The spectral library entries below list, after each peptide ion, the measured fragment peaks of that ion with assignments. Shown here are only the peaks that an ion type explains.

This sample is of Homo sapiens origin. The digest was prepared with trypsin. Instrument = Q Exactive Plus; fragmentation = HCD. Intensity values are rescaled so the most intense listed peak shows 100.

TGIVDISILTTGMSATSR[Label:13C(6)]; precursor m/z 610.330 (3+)
159.077   22% "b2"
181.139   46% "y1"
272.159   41% "b3"
440.259   26% "y4"
486.261   22% "b5"
527.290   62% "y5"
658.330   34% "y6"
668.354   30% "b7-H2O"
715.351   100% "y7"
816.399   64% "y8"
917.447   79% "y9"
1030.522   26% "y10"
P(correct): 0.99

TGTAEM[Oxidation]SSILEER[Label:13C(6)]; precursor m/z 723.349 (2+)
155.082   7% "internal TA-H2O"
159.076   29% "b2"
173.092   15% "internal TA"
181.139   23% "y1"
201.087   11% "internal AE"
232.129   6% "a3"
242.114   42% "b3-H2O"
259.074   5% "internal EM[Oxidation]-H2O"
260.124   40% "b3"
277.086   7% "internal EM[Oxidation]"
284.124   8% "internal TAE-H2O"
302.136   9% "internal TAE"
310.182   39% "y2"
313.151   33% "b4-H2O"
331.162   10% "b4"
348.124   5% "internal AEM[Oxidation]"
359.154   4% "internal GTAE"
439.225   33% "y3"
442.192   16% "b5-H2O"
460.203   10% "b5"
484.743   4% "y8-H2O++"
493.750   5% "y8++"
543.239   4% "b6-CH4SO"
552.308   53% "y4"
558.272   6% "y9++"
589.232   7% "b6-H2O"
635.305   9% "y11-H2O++"
665.395   24% "y5"
714.345   12% "parent-H2O++"
752.426   50% "y6"
821.449   7% "y7-H2O"
839.457   100% "y7"
922.495   61% "y8-CH4SO"
986.493   67% "y8"
1051.537   61% "y9-CH4SO"
1097.525   12% "y9-H2O"
1115.536   58% "y9"
1122.572   30% "y10-CH4SO"
1186.575   31% "y10"
1223.626   5% "y11-CH4SO"
1287.613   4% "y11"
P(correct): 0.99

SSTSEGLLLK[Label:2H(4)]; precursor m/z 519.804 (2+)
133.128   41% "y1-H2O"
134.112   32% "y1-NH3"
147.077   83% "a2"
151.138   59% "y1"
157.061   13% "b2-H2O"
175.072   60% "b2"
258.108   32% "b3-H2O"
264.223   33% "y2"
284.198   17% "internal GLL"
377.307   22% "y3"
387.188   10% "internal SEGL"
423.766   14% "y8-H2O++"
547.414   51% "y5"
676.460   40% "y6"
763.486   100% "y7"
864.535   63% "y8"
P(correct): 0.99

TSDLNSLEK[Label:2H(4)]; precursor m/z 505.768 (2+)
133.128   16% "y1-H2O"
134.112   9% "y1-NH3"
151.138   21% "y1"
161.092   100% "a2"
171.077   19% "b2-H2O"
173.129   89% "internal SL-CO"
175.072   5% "internal SD-CO"
189.087   48% "b2"
201.124   37% "internal SL"
202.083   6% "internal NS"
203.066   5% "internal SD"
229.119   6% "internal DL"
262.170   14% "y2-H2O"
280.181   16% "y2"
286.104   20% "b3-H2O"
297.157   5% "internal LNS-H2O"
304.114   15% "b3"
315.168   10% "internal LNS"
343.161   5% "internal DLN"
393.263   12% "y3"
430.196   12% "internal SDLN"
480.297   19% "y4"
577.317   7% "y5-NH3"
594.341   31% "y5"
707.424   39% "y6"
804.442   6% "y7-H2O"
805.429   6% "y7-NH3"
822.453   79% "y7"
891.476   7% "y8-H2O"
909.484   42% "y8"
P(correct): 0.99

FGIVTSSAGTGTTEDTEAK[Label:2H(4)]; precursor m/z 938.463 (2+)
151.138   9% "y1"
201.123   14% "internal VT"
205.097   29% "b2"
222.174   14% "y2"
270.181   9% "internal GIV"
318.182   96% "b3"
389.255   20% "a4"
417.246   12% "b4"
452.268   25% "y4"
500.289   8% "b5-H2O"
518.295   7% "b5"
567.288   16% "y5"
696.334   10% "y6"
797.379   17% "y7"
898.427   14% "y8"
955.459   37% "y9"
1056.494   23% "y10"
1095.514   11% "y11-H2O"
1113.522   82% "y11"
1184.557   51% "y12"
1253.556   10% "y13-H2O"
1271.593   54% "y13"
1340.617   12% "y14-H2O"
1358.626   65% "y14"
1441.643   16% "y15-H2O"
1442.666   9% "y15-NH3"
1459.677   100% "y15"
1558.745   21% "y16"
P(correct): 0.99